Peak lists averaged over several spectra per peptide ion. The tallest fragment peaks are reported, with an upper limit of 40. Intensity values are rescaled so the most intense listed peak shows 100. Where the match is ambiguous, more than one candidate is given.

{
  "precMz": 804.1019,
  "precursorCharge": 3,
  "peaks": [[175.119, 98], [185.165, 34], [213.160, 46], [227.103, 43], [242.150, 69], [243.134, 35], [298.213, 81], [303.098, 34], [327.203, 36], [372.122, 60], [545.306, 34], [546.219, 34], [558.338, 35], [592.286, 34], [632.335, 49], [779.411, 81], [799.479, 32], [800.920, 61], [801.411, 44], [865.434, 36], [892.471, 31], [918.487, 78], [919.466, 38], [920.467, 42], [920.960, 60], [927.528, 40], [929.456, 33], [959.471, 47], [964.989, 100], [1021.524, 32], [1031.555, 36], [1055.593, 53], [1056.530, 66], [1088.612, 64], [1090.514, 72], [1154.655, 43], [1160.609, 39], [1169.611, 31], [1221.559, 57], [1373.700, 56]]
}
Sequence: LAIALAQEGGIGFIHK[Acetyl]NMSIER, very high
Monoisotopic mass: 2409.2839 Da
Source protein: Inosine-5'-monophosphate dehydrogenase (guaB, P0ADG7)
Residues the ladder does not order: L1-I3, G9-I11, G12-F13, K16-E21
Peak assignments:
175.12  y1
919.47  y7
1056.53  y8
1169.61  y9
1373.70  y11
800.92  y14^2
865.43  y15^2
929.46  y16^2
964.99  y17^2
1021.52  y18^2
298.21  b3
920.47  y16-H2O^2
920.96  y16-NH3^2
801.41  y14^2 13C

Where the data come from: The biological material was derived from Escherichia coli. Precursor fragmentation: HCD.